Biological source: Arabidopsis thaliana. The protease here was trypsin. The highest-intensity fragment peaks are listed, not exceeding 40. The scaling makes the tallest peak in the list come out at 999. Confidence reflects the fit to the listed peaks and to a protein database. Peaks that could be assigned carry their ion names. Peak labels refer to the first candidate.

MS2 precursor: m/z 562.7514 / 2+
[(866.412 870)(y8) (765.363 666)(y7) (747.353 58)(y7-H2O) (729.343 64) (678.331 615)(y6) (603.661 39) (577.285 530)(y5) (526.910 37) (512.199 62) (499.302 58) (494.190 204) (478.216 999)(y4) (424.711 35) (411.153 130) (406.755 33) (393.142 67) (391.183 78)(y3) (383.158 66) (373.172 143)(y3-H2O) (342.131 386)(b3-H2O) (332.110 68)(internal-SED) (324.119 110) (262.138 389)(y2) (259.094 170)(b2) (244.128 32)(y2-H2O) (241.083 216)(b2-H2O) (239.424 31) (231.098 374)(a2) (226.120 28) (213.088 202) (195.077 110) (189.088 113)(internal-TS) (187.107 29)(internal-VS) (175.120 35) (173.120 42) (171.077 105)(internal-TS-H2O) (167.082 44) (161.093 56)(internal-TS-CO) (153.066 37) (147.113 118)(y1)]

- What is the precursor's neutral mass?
  The value is 1123.488 Da, the product of (m/z − 1.00728) and 2.

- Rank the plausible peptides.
  EETSTVSEDK
How sure: 0.99

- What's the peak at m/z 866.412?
  The ion y8 accounts for m/z 866.412: the last 8 residues (TSTVSEDK), charge 1+.

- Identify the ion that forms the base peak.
  m/z 478.216 corresponds to y4, i.e. the last 4 residues (SEDK), charge 1+.

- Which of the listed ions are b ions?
  b2.

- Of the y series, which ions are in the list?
  y1, y2, y3, y4, y5, y6, y7 and y8.